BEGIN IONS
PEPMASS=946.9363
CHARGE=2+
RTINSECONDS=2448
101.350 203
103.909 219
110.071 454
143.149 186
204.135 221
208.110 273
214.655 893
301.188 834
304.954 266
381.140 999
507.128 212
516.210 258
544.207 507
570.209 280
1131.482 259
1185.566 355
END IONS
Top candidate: QPGDYFTTITSDEHPGK, 60%
Neutral mass: 1891.858 Da
Peak identities: 110.071 H immonium, 204.135 y2+, 208.110 b2-H2O+, 301.188 y3+, 381.140 b4-NH3+, 544.207 b5-NH3+, 1185.566 y11+

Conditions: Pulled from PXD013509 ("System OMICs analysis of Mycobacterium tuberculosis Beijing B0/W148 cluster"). Source organism: Mycobacterium tuberculosis. Sample conditions: material: cells; medium: Middlebrook 7H9 with OADC; extract: whole-cell lysate, in-gel trypsin digest. The protease used was trypsin. What were the spectra measured on? Q Exactive.